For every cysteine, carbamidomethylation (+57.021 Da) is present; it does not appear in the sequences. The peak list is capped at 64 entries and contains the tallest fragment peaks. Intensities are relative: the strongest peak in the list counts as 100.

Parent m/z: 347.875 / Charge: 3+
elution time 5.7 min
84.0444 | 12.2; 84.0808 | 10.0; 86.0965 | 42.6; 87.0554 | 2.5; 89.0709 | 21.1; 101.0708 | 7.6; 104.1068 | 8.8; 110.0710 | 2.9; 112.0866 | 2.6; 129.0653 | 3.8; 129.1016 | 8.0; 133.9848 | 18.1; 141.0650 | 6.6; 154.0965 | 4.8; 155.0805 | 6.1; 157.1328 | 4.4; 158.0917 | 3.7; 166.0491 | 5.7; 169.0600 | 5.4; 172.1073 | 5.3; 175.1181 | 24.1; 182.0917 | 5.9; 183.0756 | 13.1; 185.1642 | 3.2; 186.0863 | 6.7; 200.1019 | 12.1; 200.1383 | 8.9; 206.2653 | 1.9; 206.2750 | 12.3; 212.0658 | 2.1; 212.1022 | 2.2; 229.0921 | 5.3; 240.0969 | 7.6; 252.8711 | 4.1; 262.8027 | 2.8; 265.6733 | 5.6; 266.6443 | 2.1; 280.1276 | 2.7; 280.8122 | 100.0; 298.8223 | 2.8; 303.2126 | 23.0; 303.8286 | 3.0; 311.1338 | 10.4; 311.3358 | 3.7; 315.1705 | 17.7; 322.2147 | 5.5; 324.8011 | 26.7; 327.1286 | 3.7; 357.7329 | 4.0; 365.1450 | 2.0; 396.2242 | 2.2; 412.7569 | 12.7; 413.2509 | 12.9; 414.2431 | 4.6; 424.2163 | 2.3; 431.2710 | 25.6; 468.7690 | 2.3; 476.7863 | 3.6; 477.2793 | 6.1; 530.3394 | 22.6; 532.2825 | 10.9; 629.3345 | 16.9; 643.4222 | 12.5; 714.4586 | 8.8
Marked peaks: 175.1181 (y1) | 303.2126 (y2) | 431.2710 (y3) | 530.3394 (y4) | 265.6733 (y4++) | 643.4222 (y5) | 322.2147 (y5++) | 714.4586 (y6) | 357.7329 (y6++) | 200.1019 (b2) | 158.0917 (y1-NH3) | 414.2431 (y3-NH3) | 413.2509 (y7-NH3++) | 477.2793 (y8-NH3++) | 182.0917 (b2-H2O) | 183.0756 (b2-NH3) | 311.1338 (b3-NH3) | 172.1073 (a2) | 84.0444 (Q-NH3 immonium) | 84.0808 (K-NH3 immonium) | 86.0965 (L/I immonium) | 101.0708 (Q immonium) | 112.0866 (R-NH3 immonium)
Call: AQQALVQKR (0.99)
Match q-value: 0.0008 | From protein: ATP synthase peripheral stalk subunit b, mitochondrial (Atp5pb, Q9CQQ7) | Residues the ladder does not order: A1-Q2

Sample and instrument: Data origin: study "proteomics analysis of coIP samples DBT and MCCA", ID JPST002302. The sample analysed here came from Mus musculus. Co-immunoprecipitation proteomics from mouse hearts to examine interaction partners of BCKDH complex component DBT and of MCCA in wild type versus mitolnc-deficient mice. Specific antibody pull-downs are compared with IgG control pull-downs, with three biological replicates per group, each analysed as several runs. The sample: treatment: anti-DBT antibody pull-down. The proteins had been digested by trypsin. Fragmentation: HCD; instrument: Q Exactive.